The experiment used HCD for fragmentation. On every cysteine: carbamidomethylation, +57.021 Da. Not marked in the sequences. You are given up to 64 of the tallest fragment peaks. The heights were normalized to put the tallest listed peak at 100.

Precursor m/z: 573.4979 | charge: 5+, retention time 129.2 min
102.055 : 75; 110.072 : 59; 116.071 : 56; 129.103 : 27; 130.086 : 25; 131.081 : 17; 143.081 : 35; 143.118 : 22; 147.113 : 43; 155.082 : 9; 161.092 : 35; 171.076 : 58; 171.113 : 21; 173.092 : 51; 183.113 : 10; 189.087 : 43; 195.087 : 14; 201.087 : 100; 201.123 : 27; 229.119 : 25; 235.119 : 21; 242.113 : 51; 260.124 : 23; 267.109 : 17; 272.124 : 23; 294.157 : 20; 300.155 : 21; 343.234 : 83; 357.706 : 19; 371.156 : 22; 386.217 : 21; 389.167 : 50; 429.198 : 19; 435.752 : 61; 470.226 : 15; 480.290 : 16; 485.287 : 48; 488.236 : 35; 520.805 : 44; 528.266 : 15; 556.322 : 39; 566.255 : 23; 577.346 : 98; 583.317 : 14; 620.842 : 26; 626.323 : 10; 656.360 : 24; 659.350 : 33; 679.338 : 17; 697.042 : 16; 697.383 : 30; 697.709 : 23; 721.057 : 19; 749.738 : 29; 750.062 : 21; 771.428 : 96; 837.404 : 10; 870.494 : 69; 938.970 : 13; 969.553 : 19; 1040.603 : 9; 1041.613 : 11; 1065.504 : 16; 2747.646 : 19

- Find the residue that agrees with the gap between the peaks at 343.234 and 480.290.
  The gap comes to 137.056. The residue that fits is histidine (H), residue mass 137.059.

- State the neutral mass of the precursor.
  Taking the proton mass 1.00728 off the m/z and then multiplying by 5 gives 2862.453 Da.

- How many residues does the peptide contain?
  Number of residues: 28.

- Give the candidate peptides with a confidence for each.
  STAEVESALVEHEAVAEAAVVGHPHPVK
Conf.: confident

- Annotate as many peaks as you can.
  102.055 -> imm E | 110.072 -> imm H | 129.103 -> y1-H2O | 130.086 -> y1-NH3 | 143.081 -> int(AA) | 143.118 -> int(AV-CO) | 147.113 -> y1 | 155.082 -> int(TA-H2O) | 161.092 -> a2 | 171.076 -> b2-H2O | 171.113 -> int(AV) | 173.092 -> int(TA) | 189.087 -> b2 | 195.087 -> int(GH) | 201.087 -> int(AE) | 201.123 -> int(EV-CO) | 229.119 -> int(EV) | 235.119 -> int(HP) | 242.113 -> b3-H2O | 260.124 -> b3 | 267.109 -> int(EH) | 272.124 -> int(AEA) | 294.157 -> int(VGH) | 300.155 -> int(AEV) | 343.234 -> y3 | 357.706 -> y6++ | 371.156 -> b4-H2O | 386.217 -> y7++ | 389.167 -> b4 | 429.198 -> int(AEVE) | 435.752 -> y8++ | 470.226 -> b5-H2O | 480.290 -> y4 | 485.287 -> y9++ | 488.236 -> b5 | 520.805 -> y10++ | 556.322 -> y11++ | 577.346 -> y5 | 583.317 -> y17+++ | 620.842 -> y12++ | 626.323 -> y18+++ | 656.360 -> y13++ | 659.350 -> y19+++ | 697.042 -> y20+++ | 697.383 -> y6-NH3 | 749.738 -> y22+++ | 771.428 -> y7 | 870.494 -> y8 | 969.553 -> y9 | 1040.603 -> y10 | 1041.613 -> y10 isotope